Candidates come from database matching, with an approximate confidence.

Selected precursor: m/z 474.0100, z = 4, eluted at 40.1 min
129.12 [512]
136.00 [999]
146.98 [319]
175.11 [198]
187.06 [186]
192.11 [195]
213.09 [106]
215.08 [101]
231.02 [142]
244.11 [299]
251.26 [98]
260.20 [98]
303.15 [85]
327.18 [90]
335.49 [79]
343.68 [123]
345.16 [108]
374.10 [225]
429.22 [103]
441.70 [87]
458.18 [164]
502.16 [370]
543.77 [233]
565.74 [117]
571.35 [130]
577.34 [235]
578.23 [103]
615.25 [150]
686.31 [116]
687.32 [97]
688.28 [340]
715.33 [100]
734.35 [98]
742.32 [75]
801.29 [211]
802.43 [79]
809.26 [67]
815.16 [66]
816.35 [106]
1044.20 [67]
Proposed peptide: YTTRLQSEIDALKAQR
Match confidence: 99%
Competing matches: none close
Modified residues: none | Chemical formula: C81H137N25O27 | Precursor mass error: -0.4 ppm | Matched intensity: 48% | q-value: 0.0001 | Measured neutral mass: 1892.011 Da | Order not shown by the fragments: T3-Q6, S7-I9
Peak annotations: 136.00 immonium Y, 502.16 y(4), 577.34 y(15) 3+, 543.77 y(14) 3+, 374.10 y(3), 801.29 y(7), 175.11 y(1), 458.18 y(8) 2+ or y(12) 3+, 615.25 y(5), 343.68 y(6) 2+, 565.74 y(10) 2+, 686.31 y(6), 303.15 y(2), 802.43 y(7) 13C, 815.16 y(14) 2+

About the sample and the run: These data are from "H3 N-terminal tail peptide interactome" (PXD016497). Species sampled: Xenopus laevis. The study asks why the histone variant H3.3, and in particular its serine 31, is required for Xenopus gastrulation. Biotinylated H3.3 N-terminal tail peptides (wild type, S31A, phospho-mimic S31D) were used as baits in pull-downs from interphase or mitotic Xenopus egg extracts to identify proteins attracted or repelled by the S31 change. Conditions of this sample: material: egg extract; extract: biotinylated H3.3 N-terminal tail peptide pull-down, streptavidin beads. Proteins were cut into peptides with trypsin. The peptide ions were fragmented by HCD; the mass spectrometer was Orbitrap Fusion. MS2 resolution: low (0.5 m/z tolerance).